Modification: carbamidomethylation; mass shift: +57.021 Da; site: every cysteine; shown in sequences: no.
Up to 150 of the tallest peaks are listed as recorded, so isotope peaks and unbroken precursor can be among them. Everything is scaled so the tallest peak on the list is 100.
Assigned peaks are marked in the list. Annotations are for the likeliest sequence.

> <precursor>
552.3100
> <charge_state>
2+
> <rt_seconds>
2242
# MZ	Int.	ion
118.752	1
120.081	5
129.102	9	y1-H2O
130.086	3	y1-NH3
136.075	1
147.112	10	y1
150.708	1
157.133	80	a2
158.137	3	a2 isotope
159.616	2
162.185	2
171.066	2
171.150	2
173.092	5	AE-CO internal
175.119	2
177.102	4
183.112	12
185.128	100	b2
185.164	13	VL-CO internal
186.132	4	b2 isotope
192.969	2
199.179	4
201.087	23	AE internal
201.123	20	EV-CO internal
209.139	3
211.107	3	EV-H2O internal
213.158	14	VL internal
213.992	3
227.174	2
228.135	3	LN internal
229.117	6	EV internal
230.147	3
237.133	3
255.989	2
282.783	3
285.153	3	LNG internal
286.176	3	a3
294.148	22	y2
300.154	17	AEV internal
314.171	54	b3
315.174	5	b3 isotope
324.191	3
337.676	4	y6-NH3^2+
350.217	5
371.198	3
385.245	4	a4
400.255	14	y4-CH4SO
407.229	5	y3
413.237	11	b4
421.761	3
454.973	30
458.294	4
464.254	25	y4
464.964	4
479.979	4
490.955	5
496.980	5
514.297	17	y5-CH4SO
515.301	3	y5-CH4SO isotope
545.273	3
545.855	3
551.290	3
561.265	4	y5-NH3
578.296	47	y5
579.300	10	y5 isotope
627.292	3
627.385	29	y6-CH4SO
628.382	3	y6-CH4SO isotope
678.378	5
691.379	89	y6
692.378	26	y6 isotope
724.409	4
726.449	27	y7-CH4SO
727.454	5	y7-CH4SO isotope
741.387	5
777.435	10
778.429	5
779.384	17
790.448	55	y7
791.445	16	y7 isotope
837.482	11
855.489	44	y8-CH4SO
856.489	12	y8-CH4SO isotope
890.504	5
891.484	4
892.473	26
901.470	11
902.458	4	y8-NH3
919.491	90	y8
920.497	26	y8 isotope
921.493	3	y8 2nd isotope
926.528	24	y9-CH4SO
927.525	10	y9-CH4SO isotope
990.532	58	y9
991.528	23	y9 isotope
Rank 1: IAEVLNGLM(ox)K
Chance of being right: 99%
Also possible: nothing close
Modifications: oxidation on M9 | Molecular formula: C48H86N12O15S | Error: -0.2 ppm | Share of listed intensity explained: 82% | Protein's organism: Homo sapiens

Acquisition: Material from Homo sapiens was analysed. Digested with trypsin. Note that fragmentation was by HCD.